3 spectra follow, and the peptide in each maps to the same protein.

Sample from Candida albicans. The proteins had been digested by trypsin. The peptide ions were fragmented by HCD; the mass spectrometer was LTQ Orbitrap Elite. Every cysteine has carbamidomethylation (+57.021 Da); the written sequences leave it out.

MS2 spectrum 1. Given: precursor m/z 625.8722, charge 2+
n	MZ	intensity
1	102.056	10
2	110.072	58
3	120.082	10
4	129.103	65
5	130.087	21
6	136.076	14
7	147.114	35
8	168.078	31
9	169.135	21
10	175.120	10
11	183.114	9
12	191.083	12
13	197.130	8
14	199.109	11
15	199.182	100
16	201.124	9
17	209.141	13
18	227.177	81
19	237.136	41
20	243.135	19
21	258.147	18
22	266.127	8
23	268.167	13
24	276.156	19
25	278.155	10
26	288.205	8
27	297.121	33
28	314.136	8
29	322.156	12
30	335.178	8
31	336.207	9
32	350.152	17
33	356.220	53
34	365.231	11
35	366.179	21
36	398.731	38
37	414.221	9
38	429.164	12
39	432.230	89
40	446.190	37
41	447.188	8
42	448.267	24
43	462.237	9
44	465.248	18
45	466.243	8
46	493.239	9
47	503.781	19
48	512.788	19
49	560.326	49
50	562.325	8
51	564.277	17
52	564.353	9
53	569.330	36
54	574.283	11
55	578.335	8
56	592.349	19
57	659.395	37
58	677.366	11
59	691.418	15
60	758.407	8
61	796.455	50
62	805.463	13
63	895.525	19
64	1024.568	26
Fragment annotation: 147.11 y1 +K, 278.16 y2 +M, 335.18 y3 +G, 432.23 y4 +P, 560.33 y5 +K, 659.40 y6 +V, 796.46 y7 +H, 398.73 y7^2, 895.53 y8 +V, 448.27 y8^2, 1024.57 y9 +E, 512.79 y9^2, 569.33 y10^2 +L, 227.18 b2 +IL, 356.22 b3 +E, 592.35 b5 +VH, 691.42 b6 +V, 129.10 y1-H2O, 130.09 y1-NH3, 414.22 y4-H2O, 503.78 y9-H2O^2, 199.18 a2, 564.35 a5, 209.14 int VH-CO, 237.14 int VH, 243.14 int LE, 336.21 int VHV, 365.23 int HVK, 366.18 int EVH, 465.25 int EVHV, 102.06 immonium E, 110.07 immonium H
First choice: ILEVHVKPGMK (99%)

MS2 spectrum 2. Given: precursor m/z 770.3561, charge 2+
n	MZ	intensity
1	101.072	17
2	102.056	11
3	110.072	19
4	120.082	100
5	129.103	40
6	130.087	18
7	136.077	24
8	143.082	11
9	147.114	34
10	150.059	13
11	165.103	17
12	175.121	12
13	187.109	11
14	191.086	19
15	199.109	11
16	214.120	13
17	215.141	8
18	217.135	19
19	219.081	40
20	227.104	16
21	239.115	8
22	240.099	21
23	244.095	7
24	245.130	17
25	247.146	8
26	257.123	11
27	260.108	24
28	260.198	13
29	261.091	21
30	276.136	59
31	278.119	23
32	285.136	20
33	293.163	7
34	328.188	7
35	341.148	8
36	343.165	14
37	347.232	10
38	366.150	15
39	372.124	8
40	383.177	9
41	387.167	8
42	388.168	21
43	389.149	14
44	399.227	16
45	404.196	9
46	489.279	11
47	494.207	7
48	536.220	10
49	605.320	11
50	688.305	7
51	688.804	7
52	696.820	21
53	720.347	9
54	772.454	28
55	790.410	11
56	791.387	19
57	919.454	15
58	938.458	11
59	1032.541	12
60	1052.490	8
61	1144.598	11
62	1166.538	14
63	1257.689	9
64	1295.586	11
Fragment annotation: 147.11 y1 +K, 260.20 y2 +L, 347.23 y3 +S, 605.32 y5 +EE, 720.35 y6 +D, 791.39 y7 +A, 938.46 y8 +F, 1052.49 y9 +N, 1166.54 y10 +N, 1295.59 y11 +E, 696.82 y12^2 +P, 245.13 b2 +FP, 129.10 y1-H2O, 130.09 y1-NH3, 688.31 y12-NH3^2, 217.14 a2, 341.15 int PEN, 102.06 immonium E, 120.08 immonium F, 688.80 y12-NH3^2+i
First choice: FPENNFADEESLK (99%)

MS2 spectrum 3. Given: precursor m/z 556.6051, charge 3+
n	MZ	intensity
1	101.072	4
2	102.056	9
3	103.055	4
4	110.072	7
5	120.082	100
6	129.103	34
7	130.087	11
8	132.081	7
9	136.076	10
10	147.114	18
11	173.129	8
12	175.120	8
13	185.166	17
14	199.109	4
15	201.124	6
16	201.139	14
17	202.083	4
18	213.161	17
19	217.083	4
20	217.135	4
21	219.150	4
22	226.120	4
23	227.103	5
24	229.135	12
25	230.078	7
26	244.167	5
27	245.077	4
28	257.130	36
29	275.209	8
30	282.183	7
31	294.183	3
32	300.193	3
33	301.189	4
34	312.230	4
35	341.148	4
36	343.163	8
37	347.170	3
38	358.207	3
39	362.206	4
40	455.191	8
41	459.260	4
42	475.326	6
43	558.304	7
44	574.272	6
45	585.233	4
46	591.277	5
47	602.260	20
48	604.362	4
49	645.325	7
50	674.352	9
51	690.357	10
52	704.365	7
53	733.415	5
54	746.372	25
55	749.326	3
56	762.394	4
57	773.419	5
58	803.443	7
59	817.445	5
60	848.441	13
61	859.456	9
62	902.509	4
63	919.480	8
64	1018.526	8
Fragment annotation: 147.11 y1 +K, 275.21 y2 +K, 475.33 y4 +SL, 733.42 y6 +EE, 848.44 y7 +D, 919.48 y8 +A, 602.26 b5, 749.33 b6 +F, 129.10 y1-H2O, 130.09 y1-NH3, 358.21 y6-H2O^2, 585.23 b5-NH3, 217.14 a2, 341.15 int PEN, 455.19 int PENN, 102.06 immonium E, 120.08 immonium F
First choice: FPENNFADEESLKK (99%)

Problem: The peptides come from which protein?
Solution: Type I HSP40 co-chaperone (YDJ1, A0A1D8PSQ3).

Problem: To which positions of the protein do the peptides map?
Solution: ILEVHVKPGMK (210-220), FPENNFADEESLK (328-340), FPENNFADEESLKK (328-341).

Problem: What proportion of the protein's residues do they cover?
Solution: Of the 393 residues in the protein, the peptides cover 25, or 6%.